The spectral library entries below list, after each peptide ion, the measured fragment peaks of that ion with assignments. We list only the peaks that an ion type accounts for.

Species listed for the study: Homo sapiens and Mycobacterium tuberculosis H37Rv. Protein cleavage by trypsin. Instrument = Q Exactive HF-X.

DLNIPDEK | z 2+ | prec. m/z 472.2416
[201.124, 100%] = a2
[229.118, 15%] = b2
[258.145, 12%] = y2-H2O
[276.156, 18%] = y2
[343.162, 12%] = b3
[488.235, 56%] = y4
[601.319, 9%] = y5
[715.362, 11%] = y6
Match confidence: high

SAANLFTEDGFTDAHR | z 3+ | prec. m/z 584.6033
[110.071, 41%] = immonium H
[120.081, 87%] = immonium F
[131.081, 100%] = a2
[141.066, 13%] = b2-H2O
[158.092, 13%] = y1-NH3
[159.076, 80%] = b2
[175.119, 35%] = y1
[186.087, 39%] = int(AN)
[200.139, 26%] = int(NL-CO)
[228.134, 18%] = int(NL)
[230.113, 23%] = b3
[299.170, 18%] = int(ANL)
[383.214, 32%] = y3
[498.242, 17%] = y4
[574.750, 23%] = y10²⁺
[599.290, 42%] = y5
[803.377, 52%] = y7
[918.406, 60%] = y8
[1047.446, 34%] = y9
[1148.499, 46%] = y10
Match confidence: high

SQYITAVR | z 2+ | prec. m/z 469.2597
[136.076, 30%] = immonium Y
[155.081, 5%] = int(TA-H2O)
[173.092, 4%] = int(TA)
[175.119, 31%] = y1
[188.103, 6%] = a2
[199.071, 8%] = b2-NH3
[216.098, 61%] = b2
[257.160, 7%] = y2-NH3
[274.188, 7%] = y2
[345.223, 6%] = y3
[379.161, 11%] = b3
[429.246, 7%] = y4-NH3
[446.272, 35%] = y4
[559.356, 38%] = y5
[722.419, 100%] = y6
[833.454, 13%] = y7-NH3
Match confidence: high

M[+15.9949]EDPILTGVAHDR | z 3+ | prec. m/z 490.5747
[102.055, 22%] = immonium E
[110.072, 41%] = immonium H
[175.119, 100%] = y1
[249.091, 21%] = a2
[277.085, 22%] = b2
[327.670, 22%] = y6²⁺
[328.114, 23%] = b3-CH4SO
[378.194, 28%] = y7²⁺
[392.113, 30%] = b3
[427.205, 30%] = y3
[498.243, 80%] = y4
[654.329, 69%] = y6
[755.380, 83%] = y7
[868.463, 71%] = y8
Match confidence: high

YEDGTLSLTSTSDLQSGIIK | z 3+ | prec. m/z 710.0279
[101.071, 20%] = immonium Q
[102.055, 13%] = immonium E
[129.102, 68%] = y1-H2O
[130.086, 25%] = y1-NH3
[136.076, 100%] = immonium Y
[147.113, 46%] = y1
[260.197, 17%] = y2
[265.118, 36%] = a2
[293.113, 20%] = b2
[430.303, 14%] = y4
[517.335, 25%] = y5
[645.394, 18%] = y6
[748.314, 13%] = b7-H2O
[758.478, 20%] = y7
[873.505, 22%] = y8
[960.537, 29%] = y9
[1061.587, 15%] = y10
[1148.618, 16%] = y11
Match confidence: high